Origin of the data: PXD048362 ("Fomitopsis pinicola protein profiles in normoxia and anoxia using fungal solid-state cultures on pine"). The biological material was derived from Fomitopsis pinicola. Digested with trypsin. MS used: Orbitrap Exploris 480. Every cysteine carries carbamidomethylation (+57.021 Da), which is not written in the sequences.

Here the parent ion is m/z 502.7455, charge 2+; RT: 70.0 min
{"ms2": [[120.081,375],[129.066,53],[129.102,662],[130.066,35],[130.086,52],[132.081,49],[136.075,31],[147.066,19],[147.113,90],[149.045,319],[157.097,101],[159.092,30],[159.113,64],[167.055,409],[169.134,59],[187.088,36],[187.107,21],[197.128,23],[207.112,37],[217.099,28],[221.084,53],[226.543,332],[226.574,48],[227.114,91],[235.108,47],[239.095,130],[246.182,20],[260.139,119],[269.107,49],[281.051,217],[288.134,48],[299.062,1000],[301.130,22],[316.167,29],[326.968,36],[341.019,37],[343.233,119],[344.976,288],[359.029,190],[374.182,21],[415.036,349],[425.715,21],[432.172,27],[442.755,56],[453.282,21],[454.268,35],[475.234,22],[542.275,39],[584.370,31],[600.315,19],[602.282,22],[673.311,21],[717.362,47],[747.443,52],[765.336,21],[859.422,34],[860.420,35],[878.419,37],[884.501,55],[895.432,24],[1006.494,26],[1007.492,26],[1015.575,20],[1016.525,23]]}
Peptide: TWEITFHA 0.90
Mods: none
Error: +0.1 ppm
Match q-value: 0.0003
Neutral mass: 1003.476 Da
Peak assignments: 227.11 -> y2 | 374.18 -> y3 | 475.23 -> y4 | 717.36 -> y6 | 288.13 -> b2 | 260.14 -> a2 | 120.08 -> imm(F) | 159.09 -> imm(W)